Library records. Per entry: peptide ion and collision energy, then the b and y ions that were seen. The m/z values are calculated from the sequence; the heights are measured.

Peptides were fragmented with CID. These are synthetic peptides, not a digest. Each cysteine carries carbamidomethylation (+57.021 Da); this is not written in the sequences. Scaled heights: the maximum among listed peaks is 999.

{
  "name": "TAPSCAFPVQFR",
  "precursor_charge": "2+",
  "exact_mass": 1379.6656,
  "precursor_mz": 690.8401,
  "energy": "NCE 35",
  "peakList": [[270.145,1,"b3"],[322.187,13,"y2"],[357.177,2,"b4"],[397.221,1,"y6++"],[450.246,10,"y3"],[512.755,5,"y8++"],[517.208,6,"b5"],[549.314,4,"y4"],[556.271,1,"y9++"],[588.245,23,"b6"],[604.798,999,"y10++"],[640.316,5,"y11++"],[646.367,150,"y5"],[735.313,53,"b7"],[793.436,54,"y6"],[832.366,2,"b8"],[864.473,30,"y7"],[931.434,9,"b9"],[1024.503,14,"y8"],[1059.493,12,"b10"],[1111.535,9,"y9"],[1206.561,7,"b11"],[1208.588,15,"y10"]]
}

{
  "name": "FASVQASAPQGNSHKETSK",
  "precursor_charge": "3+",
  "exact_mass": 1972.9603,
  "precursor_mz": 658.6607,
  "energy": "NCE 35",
  "peakList": [[219.113,68,"b2"],[234.145,2,"y2"],[306.145,51,"b3"],[335.193,12,"y3"],[365.198,7,"y6++"],[405.213,33,"b4"],[408.714,6,"y7++"],[464.235,8,"y4"],[465.736,6,"y8++"],[494.246,13,"y9++"],[533.272,48,"b5"],[558.276,11,"y10++"],[592.330,11,"y5"],[604.309,50,"b6"],[606.802,246,"y11++"],[642.321,148,"y12++"],[685.837,310,"y13++"],[691.341,14,"b7"],[721.355,470,"y14++"],[729.389,8,"y6"],[755.873,3,"b15++"],[762.378,17,"b8"],[785.384,999,"y15++"],[816.421,6,"y7"],[820.395,12,"b16++"],[834.919,278,"y16++"],[859.431,3,"b9"],[870.919,39,"b17++"],[878.435,884,"y17++"],[913.953,74,"y18++"],[914.435,74,"b18++"],[930.464,3,"y8"],[987.485,8,"y9"],[987.489,8,"b10"],[1044.511,1,"b11"],[1115.544,1,"y10"],[1158.554,1,"b12"],[1212.597,15,"y11"],[1245.586,1,"b13"],[1283.634,1,"y12"],[1370.666,1,"y13"],[1441.703,1,"y14"]]
}

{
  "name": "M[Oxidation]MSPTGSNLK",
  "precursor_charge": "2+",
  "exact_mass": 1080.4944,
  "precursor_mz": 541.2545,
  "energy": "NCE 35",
  "peakList": [[259.650,2,"y5++"],[260.197,5,"y2"],[279.083,555,"b2"],[310.174,5,"y6++"],[358.701,30,"y7++"],[366.115,357,"b3"],[374.240,27,"y3"],[402.217,17,"y8++"],[461.272,24,"y4"],[463.168,10,"b4"],[467.737,3,"y9++"],[518.293,113,"y5"],[564.216,22,"b5"],[619.341,21,"y6"],[621.237,7,"b6"],[708.269,12,"b7"],[716.394,999,"y7"],[803.426,812,"y8"],[822.312,21,"b8"],[934.466,44,"y9"],[935.396,55,"b9"]]
}

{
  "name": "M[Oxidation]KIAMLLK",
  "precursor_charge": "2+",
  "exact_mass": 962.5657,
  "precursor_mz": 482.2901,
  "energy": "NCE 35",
  "peakList": [[147.113,75,"y1"],[260.197,105,"y2"],[276.138,291,"b2"],[288.183,8,"y5++"],[344.725,7,"y6++"],[352.695,35,"b6++"],[373.281,95,"y3"],[389.222,365,"b3"],[408.772,54,"y7++"],[409.237,54,"b7++"],[460.259,106,"b4"],[504.321,91,"y4"],[575.359,724,"y5"],[591.299,66,"b5"],[688.443,999,"y6"],[704.383,257,"b6"],[816.538,85,"y7"],[817.467,415,"b7"]]
}

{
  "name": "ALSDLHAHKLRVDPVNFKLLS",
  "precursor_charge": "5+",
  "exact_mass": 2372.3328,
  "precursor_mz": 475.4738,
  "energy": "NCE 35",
  "peakList": [[185.128,102,"b2"],[219.134,12,"y2"],[272.160,5,"b3"],[304.194,43,"y5++"],[319.169,5,"b6++"],[325.179,3,"b9+++"],[332.218,20,"y3"],[361.216,172,"y6++"],[362.873,10,"b10+++"],[387.187,44,"b4"],[423.217,260,"b8++"],[429.919,14,"y11+++"],[447.930,127,"b12+++"],[459.276,194,"y8++"],[460.313,172,"y4"],[467.614,57,"y12+++"],[486.272,217,"b13+++"],[487.264,23,"b9++"],[500.271,4,"b5"],[510.312,16,"y13+++"],[518.623,446,"b14+++"],[543.806,999,"b10++"],[551.646,536,"b15+++"],[555.998,12,"y14+++"],[566.324,31,"y10++"],[589.660,261,"b16+++"],[607.381,204,"y5"],[625.363,15,"y16+++"],[637.330,24,"b6"],[638.683,75,"b17+++"],[671.391,3,"b12++"],[681.381,87,"b18+++"],[708.367,5,"b7"],[719.076,62,"b19+++"],[721.424,497,"y6"],[728.905,17,"b13++"],[730.411,1,"y19+++"],[756.771,3,"b20+++"],[764.964,1,"y13++"],[768.106,1,"y20+++"],[777.431,24,"b14++"],[820.493,2,"y7"],[826.965,17,"b15++"],[833.494,1,"y14++"],[845.426,1,"b8"],[883.987,17,"b16++"],[917.545,13,"y8"],[957.521,10,"b17++"],[1021.568,1,"b18++"]]
}

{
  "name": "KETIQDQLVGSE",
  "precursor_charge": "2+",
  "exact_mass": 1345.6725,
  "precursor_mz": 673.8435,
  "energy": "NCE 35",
  "peakList": [[235.092,61,"y2"],[258.145,32,"b2"],[292.114,211,"y3"],[358.185,5,"b6++"],[359.193,24,"b3"],[391.182,125,"y4"],[422.214,4,"b7++"],[472.277,119,"b4"],[478.756,21,"b8++"],[504.266,80,"y5"],[528.290,42,"b9++"],[556.801,35,"b10++"],[600.317,478,"b11++"],[600.335,478,"b5"],[632.325,66,"y6"],[715.362,88,"b6"],[747.352,113,"y7"],[843.421,129,"b7"],[875.411,154,"y8"],[956.505,334,"b8"],[988.495,31,"y9"],[1055.573,999,"b9"],[1089.542,28,"y10"],[1112.595,141,"b10"],[1199.627,43,"b11"],[1218.585,12,"y11"]]
}

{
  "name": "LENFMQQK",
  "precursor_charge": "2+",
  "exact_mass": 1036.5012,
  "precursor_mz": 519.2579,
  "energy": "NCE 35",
  "peakList": [[147.113,2,"y1"],[243.134,280,"b2"],[275.171,36,"y2"],[341.173,5,"y5++"],[357.177,80,"b3"],[398.195,138,"y6++"],[403.230,94,"y3"],[462.716,42,"y7++"],[504.245,87,"b4"],[534.270,212,"y4"],[635.286,59,"b5"],[681.339,191,"y5"],[763.344,39,"b6"],[795.382,999,"y6"],[891.403,57,"b7"],[924.424,68,"y7"]]
}